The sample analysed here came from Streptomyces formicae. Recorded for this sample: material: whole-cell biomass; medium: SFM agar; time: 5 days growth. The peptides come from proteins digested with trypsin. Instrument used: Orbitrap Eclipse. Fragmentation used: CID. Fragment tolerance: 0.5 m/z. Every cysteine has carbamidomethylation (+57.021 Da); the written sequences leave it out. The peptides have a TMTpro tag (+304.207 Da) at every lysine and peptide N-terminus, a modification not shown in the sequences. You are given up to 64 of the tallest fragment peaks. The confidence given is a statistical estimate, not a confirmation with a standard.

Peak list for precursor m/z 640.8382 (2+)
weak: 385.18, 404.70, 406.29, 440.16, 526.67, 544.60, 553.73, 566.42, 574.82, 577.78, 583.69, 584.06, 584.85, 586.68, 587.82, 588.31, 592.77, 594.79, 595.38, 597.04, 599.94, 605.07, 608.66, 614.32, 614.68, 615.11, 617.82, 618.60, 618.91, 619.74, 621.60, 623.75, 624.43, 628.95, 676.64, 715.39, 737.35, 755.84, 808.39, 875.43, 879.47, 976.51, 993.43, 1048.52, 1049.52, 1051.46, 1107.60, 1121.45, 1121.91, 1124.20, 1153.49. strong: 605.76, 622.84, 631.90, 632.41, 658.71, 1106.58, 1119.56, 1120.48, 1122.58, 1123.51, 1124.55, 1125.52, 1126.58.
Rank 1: TCGNAANLR 99%
PTMs: only the fixed ones; Molecular formula: C45[13C]7H90N16[15N]2O17S; Intensity explained: 20%; Cleavages seen: 7 of 8; Source protein: Zinc finger CGNR domain-containing protein (KY5_0452c, A0A291Q166); Organism: Streptomyces formicae; Measured neutral mass: 1279.662 Da; Residues whose order the peaks leave open: G3-N4
Assignments:
631.90	p-18^2+
1106.58	b8
875.43	y8
993.43	b7
879.47	b6
808.39	b5
406.29	b1
595.38	a3
715.39	y7
976.51	b7-17
566.42	b2
1107.60	b8 iso1
385.18	y3-17
737.35	b4